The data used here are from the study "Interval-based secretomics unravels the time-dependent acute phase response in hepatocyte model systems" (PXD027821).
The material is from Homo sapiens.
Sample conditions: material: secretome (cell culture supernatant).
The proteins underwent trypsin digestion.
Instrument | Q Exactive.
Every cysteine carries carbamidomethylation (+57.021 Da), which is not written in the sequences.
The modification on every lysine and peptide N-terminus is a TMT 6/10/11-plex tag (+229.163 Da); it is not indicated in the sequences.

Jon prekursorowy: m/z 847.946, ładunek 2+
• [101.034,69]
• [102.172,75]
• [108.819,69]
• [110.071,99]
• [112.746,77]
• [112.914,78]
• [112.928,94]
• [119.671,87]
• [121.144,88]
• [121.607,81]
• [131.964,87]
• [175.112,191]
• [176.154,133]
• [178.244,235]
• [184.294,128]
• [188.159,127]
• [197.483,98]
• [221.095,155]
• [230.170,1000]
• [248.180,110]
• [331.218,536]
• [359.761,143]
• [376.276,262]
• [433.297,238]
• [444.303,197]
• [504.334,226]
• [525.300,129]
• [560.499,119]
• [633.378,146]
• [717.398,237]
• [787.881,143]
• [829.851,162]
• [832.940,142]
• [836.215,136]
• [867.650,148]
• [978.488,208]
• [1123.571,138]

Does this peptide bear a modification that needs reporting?
None to report.

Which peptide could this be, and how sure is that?
TIASDSEEEAGK
Conf.: 99%

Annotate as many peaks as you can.
230.170 tag ion | 331.218 b1+ | 376.276 y1+ | 433.297 y2+ | 444.303 b2+ | 504.334 y3+ | 633.378 y4+ | 717.398 b5+ | 978.488 y7+

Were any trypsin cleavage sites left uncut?
None were missed.